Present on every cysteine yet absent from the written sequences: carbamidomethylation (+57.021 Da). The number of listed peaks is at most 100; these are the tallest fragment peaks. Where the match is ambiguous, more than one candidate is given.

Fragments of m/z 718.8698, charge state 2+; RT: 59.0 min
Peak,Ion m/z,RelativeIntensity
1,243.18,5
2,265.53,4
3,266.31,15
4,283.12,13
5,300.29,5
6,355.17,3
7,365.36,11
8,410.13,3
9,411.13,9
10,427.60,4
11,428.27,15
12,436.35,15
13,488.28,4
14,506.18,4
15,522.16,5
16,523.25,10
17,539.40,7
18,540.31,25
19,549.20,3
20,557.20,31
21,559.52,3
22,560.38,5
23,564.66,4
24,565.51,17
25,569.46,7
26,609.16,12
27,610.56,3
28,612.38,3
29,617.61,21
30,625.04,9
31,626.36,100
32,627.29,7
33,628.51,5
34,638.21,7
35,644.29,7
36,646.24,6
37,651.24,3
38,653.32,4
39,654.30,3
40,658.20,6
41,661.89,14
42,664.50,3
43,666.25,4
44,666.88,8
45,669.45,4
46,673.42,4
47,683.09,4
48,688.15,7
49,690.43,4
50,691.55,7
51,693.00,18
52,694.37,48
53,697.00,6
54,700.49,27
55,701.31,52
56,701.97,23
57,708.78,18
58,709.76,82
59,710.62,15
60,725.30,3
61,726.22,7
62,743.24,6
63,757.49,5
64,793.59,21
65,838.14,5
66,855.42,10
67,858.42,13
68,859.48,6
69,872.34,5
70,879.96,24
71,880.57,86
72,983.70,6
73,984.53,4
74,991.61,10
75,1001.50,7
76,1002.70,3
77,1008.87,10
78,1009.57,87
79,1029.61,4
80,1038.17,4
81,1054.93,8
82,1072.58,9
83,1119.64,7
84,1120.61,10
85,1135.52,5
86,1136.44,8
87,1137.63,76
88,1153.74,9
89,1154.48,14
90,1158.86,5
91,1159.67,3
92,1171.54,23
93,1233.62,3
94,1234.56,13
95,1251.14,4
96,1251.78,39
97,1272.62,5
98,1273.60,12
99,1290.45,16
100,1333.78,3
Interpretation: NANQESVEEAVLK[Label:13C(6)]
ID confidence: almost certain
Alternative assignments: none in contention
PTMs: a heavy SILAC label on K13
Elemental formula: C53[13C]6H99N17O24
Theoretical neutral mass: 1435.7250 Da
Error: +0.0 ppm
Cleavages seen: 11 of 12
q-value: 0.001
Observed mass: 1435.725 Da
Order not fixed by the main ion series: L12-K13
Peak labels:
m/z 266.31: y2
m/z 283.12: b3-NH3
m/z 300.29: b3
m/z 365.36: y3
m/z 410.13: b4-H2O
m/z 411.13: b4-NH3
m/z 428.27: b4
m/z 436.35: y4
m/z 539.40: b5-H2O
m/z 540.31: b5-NH3
m/z 557.20: b5
m/z 565.51: y5
m/z 626.36: y11++
m/z 644.29: b6
m/z 661.89: y12++
m/z 694.37: y6
m/z 709.76: p-H2O++
m/z 725.30: b7-H2O
m/z 793.59: y7
m/z 855.42: b8-NH3
m/z 872.34: b8
m/z 880.57: y8
m/z 991.61: y9-H2O
m/z 1001.50: b9
m/z 1002.70: b9 iso1
m/z 1009.57: y9
m/z 1072.58: b10
m/z 1119.64: y10-H2O
m/z 1120.61: y10-NH3
m/z 1137.63: y10
m/z 1154.48: b11-NH3
m/z 1171.54: b11
m/z 1233.62: y11-H2O
m/z 1251.78: y11

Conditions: organism=Saccharomyces cerevisiae. Experimental condition: material: daughter cells; treatment: alpha-factor synchronization; time: one cell cycle after G1 release; fraction: fraction 3. Digestion protease: trypsin. Tandem mass spectra were obtained on LTQ Orbitrap. Fragment masses are of low resolution, good to about 0.5 m/z.